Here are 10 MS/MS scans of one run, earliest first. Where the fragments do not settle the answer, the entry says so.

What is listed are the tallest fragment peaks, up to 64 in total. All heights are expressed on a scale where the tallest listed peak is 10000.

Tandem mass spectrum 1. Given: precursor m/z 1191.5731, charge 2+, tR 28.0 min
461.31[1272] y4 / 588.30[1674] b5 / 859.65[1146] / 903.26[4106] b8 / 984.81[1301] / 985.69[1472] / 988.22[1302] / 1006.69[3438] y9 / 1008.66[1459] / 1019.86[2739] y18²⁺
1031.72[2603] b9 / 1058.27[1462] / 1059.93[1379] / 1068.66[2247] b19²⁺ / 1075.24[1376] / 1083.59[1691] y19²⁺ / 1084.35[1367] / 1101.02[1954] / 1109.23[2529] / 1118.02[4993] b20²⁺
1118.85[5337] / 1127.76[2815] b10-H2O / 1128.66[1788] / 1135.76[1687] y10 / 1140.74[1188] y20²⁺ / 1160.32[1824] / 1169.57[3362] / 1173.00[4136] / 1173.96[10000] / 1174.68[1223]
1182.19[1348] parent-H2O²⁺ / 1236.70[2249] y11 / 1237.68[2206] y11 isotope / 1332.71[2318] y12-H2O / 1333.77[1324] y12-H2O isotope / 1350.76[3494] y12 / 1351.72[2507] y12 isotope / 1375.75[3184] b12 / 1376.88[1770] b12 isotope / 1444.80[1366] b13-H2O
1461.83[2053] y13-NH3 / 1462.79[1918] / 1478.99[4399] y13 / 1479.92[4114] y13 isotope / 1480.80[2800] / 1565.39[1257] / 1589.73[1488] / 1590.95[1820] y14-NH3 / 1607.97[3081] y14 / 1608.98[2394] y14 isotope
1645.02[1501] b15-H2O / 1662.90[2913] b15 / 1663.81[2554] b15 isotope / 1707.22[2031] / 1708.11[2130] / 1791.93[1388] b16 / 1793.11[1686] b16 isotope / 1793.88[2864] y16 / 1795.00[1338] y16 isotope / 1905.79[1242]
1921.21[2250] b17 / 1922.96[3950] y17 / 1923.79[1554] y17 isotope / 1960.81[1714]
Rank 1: TNKDESVEKNTESTVEETNVK via the M+1 peak (firm, 99%)
Modifications: none
Formula: C96H161N27O43
Order not fixed by the main ion series: S6-V7, S13-V15, T18-N19

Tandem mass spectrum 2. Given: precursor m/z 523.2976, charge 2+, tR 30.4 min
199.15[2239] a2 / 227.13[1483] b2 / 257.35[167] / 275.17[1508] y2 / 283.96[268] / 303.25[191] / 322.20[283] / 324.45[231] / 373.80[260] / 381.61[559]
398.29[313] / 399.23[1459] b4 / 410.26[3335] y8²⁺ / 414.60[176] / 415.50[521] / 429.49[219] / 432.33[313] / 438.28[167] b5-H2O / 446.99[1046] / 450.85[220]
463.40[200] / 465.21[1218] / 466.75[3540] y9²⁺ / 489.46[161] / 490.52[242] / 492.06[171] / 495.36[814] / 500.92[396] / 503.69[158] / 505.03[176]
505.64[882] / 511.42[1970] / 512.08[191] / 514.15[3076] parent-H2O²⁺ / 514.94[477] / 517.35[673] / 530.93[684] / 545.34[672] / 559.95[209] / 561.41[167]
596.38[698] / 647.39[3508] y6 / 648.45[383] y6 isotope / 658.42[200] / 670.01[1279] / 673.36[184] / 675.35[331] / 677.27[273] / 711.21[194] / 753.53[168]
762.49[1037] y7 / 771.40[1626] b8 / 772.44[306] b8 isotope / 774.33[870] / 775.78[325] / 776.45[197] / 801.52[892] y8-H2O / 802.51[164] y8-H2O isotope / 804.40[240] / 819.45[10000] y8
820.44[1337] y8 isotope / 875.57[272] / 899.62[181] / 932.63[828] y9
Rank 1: ILGN[Deamidated]GSLDKK (firm, 98%)
Modifications: deamidation on N4
Formula: C45H80N12O16
Precursor error: -0.8 ppm
Order not fixed by the main ion series: G5-D8

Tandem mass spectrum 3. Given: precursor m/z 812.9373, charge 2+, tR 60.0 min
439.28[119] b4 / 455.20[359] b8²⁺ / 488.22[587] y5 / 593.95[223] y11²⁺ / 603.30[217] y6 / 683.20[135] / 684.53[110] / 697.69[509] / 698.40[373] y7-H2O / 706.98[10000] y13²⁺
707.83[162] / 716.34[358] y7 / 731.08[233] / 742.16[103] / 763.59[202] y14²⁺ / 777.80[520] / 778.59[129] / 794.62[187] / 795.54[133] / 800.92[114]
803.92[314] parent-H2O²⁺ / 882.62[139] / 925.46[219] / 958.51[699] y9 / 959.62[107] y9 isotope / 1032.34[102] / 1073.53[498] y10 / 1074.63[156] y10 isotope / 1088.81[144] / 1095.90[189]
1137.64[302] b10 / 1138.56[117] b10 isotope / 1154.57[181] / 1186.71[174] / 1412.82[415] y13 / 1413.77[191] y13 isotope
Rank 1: VIPEIDGK[Carbamidomethyl]LDGGAQR (fair, 70%)

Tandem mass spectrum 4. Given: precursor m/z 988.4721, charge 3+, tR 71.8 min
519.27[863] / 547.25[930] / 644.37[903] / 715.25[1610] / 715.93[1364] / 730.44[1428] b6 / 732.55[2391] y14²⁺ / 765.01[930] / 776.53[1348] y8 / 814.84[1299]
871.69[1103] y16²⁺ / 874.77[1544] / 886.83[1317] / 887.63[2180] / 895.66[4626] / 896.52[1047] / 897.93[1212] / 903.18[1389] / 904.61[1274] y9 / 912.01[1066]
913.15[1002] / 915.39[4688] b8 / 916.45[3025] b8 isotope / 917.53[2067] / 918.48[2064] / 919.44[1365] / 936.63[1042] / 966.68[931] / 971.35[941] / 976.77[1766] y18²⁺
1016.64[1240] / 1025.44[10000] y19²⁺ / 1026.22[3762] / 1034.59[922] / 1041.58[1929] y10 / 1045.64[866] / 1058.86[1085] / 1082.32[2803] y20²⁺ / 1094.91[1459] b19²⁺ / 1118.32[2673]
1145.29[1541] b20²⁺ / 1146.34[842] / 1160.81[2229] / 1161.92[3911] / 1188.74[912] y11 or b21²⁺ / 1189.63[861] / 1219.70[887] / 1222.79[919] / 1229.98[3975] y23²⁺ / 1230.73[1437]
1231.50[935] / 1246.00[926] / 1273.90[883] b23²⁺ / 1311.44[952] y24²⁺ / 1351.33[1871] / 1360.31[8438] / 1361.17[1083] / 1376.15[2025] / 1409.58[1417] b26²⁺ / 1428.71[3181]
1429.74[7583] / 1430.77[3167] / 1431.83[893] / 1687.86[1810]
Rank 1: [Carbamidomethyl]-GVEYHSANPPLYDSSTFHQTSLGGDVK (speculative, 25%); alternatively GVEYH[Carbamidomethyl]SANPPLYDSSTFHQTSLGGDVK (speculative, 5%); alternatively GVE[Carbamidomethyl]YHSANPPLYDSSTFHQTSLGGDVK (speculative, 5%)

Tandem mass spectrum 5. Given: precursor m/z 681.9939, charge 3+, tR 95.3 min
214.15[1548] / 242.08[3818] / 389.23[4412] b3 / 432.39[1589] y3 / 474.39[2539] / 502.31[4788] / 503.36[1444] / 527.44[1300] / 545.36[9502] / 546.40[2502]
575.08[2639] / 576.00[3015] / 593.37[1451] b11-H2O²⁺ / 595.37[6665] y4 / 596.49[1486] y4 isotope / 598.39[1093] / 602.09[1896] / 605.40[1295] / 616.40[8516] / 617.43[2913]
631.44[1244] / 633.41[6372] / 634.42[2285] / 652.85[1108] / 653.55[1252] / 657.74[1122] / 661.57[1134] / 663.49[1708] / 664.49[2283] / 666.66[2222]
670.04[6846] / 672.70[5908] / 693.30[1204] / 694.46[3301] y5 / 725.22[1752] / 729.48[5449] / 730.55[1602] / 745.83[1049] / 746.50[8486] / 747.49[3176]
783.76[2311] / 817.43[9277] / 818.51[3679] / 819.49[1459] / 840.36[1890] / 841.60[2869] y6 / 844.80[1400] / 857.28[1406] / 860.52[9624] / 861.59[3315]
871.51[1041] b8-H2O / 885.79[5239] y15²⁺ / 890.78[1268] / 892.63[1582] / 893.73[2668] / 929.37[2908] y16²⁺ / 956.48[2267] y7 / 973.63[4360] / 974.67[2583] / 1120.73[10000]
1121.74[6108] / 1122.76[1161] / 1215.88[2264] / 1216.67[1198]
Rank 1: WSN[Deamidated]GDKVTAQDFVYAWR (tentative, 60%)

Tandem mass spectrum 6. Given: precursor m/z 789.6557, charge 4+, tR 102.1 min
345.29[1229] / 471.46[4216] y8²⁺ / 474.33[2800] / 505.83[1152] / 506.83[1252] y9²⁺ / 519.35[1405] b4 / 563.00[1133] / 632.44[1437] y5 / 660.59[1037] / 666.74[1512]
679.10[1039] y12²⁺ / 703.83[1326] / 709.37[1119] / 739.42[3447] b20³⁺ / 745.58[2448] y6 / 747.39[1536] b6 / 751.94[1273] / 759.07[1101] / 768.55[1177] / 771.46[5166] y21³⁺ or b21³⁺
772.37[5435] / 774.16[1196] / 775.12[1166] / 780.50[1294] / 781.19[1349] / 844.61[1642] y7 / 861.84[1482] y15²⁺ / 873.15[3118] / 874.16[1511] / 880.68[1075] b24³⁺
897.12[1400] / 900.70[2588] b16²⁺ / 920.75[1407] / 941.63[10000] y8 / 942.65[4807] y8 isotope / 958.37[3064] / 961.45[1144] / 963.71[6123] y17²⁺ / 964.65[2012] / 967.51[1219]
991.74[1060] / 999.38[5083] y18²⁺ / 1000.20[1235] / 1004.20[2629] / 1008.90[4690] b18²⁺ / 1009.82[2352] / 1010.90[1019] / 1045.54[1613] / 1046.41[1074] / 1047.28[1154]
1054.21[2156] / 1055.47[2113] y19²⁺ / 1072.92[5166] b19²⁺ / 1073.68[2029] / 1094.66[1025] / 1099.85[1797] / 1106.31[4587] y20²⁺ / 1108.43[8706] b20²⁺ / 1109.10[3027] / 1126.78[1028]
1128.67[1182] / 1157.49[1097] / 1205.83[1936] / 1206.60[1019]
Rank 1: KQFN[Deamidated]NNPTTIAGFHLDTDQAPVLDELKK (speculative, 35%); alternatively KQFNNN[Deamidated]PTTIAGFHLDTDQAPVLDELKK (speculative, 25%); alternatively KQFNN[Deamidated]NPTTIAGFHLDTDQAPVLDELKK (speculative, 20%); alternatively KQ[Deamidated]FNNNPTTIAGFHLDTDQAPVLDELKK (speculative, 15%)

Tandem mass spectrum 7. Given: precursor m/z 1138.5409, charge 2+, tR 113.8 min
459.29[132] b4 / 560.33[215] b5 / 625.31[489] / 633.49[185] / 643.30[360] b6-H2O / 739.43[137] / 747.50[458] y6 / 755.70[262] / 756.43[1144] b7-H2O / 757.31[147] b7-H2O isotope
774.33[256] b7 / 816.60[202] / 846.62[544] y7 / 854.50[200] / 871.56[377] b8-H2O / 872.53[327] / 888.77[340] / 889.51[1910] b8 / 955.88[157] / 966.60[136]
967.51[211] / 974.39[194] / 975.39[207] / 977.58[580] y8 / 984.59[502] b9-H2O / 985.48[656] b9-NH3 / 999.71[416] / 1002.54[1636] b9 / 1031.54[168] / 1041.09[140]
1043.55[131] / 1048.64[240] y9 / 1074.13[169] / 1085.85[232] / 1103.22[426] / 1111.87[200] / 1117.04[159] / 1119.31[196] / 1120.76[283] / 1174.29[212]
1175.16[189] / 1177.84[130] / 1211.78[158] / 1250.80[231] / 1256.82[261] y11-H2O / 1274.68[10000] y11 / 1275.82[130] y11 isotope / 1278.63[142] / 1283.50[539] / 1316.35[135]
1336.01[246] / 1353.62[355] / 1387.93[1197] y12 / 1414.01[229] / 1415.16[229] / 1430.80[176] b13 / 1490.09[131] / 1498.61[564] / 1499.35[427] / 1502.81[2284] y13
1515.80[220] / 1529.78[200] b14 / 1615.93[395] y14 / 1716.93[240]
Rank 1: [Carbamidomethyl]-ATDNTTIDIPEAMVNTELDR (tentative, 40%); alternatively ATD[Carbamidomethyl]NTTIDIPEAMVNTELDR (speculative, 20%)

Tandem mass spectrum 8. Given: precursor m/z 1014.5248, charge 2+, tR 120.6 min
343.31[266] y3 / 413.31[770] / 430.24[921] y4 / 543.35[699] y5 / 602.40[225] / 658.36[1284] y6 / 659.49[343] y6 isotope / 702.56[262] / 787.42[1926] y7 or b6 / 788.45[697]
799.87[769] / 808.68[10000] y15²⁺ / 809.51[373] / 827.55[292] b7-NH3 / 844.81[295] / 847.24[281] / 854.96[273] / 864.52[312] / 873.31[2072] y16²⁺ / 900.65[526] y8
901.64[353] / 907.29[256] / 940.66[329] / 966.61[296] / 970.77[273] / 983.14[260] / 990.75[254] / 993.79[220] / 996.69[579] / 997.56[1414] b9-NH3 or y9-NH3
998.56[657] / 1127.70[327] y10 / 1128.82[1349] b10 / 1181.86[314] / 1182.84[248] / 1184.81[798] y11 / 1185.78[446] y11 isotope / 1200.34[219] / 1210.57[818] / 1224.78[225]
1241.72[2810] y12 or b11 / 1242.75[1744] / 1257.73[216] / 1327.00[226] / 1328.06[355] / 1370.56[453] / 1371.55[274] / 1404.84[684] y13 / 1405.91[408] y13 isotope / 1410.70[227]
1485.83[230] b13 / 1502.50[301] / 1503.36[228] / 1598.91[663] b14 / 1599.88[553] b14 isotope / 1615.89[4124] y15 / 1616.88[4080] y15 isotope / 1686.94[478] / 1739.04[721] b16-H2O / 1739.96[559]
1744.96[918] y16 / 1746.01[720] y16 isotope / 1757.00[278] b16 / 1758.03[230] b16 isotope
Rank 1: [Carbamidomethyl]-LLEPNYGGINLEDISAPR (fair, 70%)

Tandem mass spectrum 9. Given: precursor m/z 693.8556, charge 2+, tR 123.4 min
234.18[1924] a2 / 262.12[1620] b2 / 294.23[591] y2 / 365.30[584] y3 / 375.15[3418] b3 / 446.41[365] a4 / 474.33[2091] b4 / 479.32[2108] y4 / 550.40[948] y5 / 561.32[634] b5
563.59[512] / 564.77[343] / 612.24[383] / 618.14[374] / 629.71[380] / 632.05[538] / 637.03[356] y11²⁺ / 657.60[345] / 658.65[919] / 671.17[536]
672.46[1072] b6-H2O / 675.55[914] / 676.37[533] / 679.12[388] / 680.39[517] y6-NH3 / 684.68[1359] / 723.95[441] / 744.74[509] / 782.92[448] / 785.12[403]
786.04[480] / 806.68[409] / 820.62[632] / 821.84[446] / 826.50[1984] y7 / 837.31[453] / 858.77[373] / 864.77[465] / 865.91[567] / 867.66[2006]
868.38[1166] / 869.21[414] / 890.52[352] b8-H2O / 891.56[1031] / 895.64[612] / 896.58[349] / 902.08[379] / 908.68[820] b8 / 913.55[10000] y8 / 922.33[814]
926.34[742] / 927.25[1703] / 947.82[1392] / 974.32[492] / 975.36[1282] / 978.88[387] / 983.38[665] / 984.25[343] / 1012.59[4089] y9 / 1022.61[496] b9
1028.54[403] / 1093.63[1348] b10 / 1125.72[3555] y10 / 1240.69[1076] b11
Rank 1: [Carbamidomethyl]-GFLVSEFANAFK (good, 85%)
Modifications: carbamidomethylation on the N-terminus
Formula: C66H95N15O18
Precursor error: -0.9 ppm
Order not fixed by the main ion series: E6-F7

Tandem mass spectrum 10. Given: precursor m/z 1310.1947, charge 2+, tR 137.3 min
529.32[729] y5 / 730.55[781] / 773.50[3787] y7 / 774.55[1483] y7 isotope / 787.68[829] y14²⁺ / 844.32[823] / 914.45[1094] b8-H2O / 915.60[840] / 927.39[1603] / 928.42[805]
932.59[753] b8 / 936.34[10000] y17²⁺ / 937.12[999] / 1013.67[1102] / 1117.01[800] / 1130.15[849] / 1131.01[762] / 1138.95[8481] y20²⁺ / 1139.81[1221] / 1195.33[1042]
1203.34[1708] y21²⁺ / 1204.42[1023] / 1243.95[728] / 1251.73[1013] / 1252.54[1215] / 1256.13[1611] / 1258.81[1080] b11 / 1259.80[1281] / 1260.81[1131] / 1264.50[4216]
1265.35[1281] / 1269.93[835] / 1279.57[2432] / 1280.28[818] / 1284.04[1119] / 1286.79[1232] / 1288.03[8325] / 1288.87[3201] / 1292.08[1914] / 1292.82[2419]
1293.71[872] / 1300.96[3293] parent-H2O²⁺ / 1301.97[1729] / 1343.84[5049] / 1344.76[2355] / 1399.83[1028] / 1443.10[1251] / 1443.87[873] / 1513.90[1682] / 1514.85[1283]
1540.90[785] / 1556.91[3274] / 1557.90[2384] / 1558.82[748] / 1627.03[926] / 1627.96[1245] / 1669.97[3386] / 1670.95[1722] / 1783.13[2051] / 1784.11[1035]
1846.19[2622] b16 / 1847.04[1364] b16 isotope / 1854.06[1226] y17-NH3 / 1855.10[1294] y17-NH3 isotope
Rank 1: VNELYEALLNVGC[Carbamidomethyl]ITRPFPTGVR via the M+1 peak (fair, 80%); alternatively VNELYEALLN[Deamidated]VGC[Carbamidomethyl]ITRPFPTGVR (speculative, 10%)

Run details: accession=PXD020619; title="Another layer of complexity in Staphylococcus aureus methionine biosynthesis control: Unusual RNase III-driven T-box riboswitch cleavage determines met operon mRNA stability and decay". Biological source: Staphylococcus aureus subsp. aureus str. Newman. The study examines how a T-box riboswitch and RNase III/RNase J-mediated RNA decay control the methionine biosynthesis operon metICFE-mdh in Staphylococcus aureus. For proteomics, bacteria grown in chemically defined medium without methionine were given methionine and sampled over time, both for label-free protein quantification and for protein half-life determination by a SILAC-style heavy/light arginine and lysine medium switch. Experimental condition: strain: Newman; material: cells; medium: chemically defined medium without methionine; treatment: methionine addition after methionine deprivation; dose: 10 mM methionine; time: 240 min after methionine addition; method: Orbitrap Elite, label-free. The digesting enzyme was trypsin. Peptides were fragmented with CID. The fragment scans are low resolution (about ±0.5 m/z).